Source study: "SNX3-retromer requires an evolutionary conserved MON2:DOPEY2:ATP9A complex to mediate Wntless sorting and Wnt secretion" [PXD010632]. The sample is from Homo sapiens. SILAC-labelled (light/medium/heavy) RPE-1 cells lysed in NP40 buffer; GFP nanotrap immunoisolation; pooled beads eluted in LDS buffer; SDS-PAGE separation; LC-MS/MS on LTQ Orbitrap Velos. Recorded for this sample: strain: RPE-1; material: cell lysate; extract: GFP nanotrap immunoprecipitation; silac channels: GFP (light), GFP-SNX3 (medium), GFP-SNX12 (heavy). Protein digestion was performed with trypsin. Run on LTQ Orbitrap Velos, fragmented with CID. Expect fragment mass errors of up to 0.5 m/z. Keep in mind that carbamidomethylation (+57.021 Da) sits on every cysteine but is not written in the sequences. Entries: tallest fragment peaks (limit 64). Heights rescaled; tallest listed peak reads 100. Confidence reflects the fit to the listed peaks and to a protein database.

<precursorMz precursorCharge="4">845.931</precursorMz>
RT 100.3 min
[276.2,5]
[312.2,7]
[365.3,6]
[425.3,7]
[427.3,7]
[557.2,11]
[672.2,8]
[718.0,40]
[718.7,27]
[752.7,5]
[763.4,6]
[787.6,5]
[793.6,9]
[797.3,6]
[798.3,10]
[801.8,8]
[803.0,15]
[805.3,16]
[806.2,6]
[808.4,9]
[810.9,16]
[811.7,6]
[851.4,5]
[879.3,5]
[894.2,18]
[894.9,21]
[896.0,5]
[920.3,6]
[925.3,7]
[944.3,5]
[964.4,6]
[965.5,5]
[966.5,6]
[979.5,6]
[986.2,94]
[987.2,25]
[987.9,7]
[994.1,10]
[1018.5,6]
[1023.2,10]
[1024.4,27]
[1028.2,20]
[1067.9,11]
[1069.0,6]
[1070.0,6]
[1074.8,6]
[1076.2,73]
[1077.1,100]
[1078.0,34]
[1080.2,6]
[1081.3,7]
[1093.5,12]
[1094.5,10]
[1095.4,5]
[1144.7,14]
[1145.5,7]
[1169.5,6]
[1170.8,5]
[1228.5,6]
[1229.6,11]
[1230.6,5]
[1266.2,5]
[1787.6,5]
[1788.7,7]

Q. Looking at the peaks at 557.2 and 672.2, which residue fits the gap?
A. The interval measures 115.0 and matches aspartate (D), residue mass 115.0.

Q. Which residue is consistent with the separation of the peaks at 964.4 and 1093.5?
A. The match is glutamate (E): gap 129.1, residue mass 129.0.

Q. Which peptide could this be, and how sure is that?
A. SSHLPTEVIEK(+8.01)PPAVPVSFEFSDAK(+8.01)DENER(+10.01) [almost certain]

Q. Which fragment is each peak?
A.
mz,ion
986.2,y26+++
1076.2,y19++
718.0,y19+++
894.9,y15++
1028.2,y18++
1144.7,y20++
1093.5,b10
1229.6,b11
557.2,y4
1023.2,b28+++
808.4,y6
672.2,y5
425.3,b4
1788.7,y15 iso1
979.5,y17++
763.4,y20+++
964.4,b9
797.3,b15++
1228.5,y10
1230.6,b11 iso1
879.3,y7
851.4,b8
1787.6,y15
752.7,y12++

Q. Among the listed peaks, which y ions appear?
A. y4, y5, y6, y7, y10, y12, y15, y17, y18, y19, y20 and y26.

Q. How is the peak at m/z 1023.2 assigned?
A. The signal at m/z 1023.2 corresponds to b28+++, namely the first 28 residues (SSHLPTEVIEKPPAVPVSFEFSDAKDEN), charge 3+.

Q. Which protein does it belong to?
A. Microtubule-associated protein 1B (MAP1B, P46821), residues 1345 to 1374.